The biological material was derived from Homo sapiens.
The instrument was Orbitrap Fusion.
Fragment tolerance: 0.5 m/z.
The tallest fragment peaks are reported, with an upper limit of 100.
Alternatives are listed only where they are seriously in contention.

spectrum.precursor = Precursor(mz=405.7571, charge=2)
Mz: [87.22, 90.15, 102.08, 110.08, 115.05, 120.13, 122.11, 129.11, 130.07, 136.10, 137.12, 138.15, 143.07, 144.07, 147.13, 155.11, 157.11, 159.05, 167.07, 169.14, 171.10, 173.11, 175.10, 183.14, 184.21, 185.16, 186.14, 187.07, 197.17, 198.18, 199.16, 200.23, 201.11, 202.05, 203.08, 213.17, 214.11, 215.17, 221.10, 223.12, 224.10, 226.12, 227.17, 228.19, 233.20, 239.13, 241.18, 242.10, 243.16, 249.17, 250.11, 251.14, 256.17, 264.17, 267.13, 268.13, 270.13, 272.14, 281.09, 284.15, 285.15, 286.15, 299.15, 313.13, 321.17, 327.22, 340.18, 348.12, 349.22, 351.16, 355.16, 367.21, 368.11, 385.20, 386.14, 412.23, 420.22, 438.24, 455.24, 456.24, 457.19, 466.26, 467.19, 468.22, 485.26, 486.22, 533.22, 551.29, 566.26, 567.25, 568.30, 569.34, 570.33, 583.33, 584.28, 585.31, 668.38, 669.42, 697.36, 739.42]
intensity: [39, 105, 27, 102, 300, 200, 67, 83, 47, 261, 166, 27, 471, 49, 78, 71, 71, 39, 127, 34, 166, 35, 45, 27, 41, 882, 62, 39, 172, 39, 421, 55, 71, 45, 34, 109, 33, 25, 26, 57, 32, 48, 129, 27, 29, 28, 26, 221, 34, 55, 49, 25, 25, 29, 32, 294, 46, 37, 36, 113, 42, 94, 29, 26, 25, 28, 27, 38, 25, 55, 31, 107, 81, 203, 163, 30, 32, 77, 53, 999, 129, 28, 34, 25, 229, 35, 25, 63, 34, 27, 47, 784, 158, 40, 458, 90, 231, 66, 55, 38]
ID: AAVIAVTR[+10.0083] [high, 99%]
Mods: a heavy SILAC label on R8; Calculated mass: 809.4999 Da; Share of listed intensity explained: 49%; Backbone bonds with an ion: 7 of 7; Species: Homo sapiens; Residues whose order the peaks leave open: none
Explained peaks:
456.24	y4
185.16	y1
569.34	y5
143.07	b2
115.05	a2
268.13	y2-H2O
668.38	y6
242.10	b3
385.20	y3
570.33	y5 13C
457.19	y4 13C
167.07	y1-H2O
367.21	y3-H2O
286.15	y2
438.24	y4-H2O
669.42	y6 13C
551.29	y5-H2O
739.42	y7
355.16	b4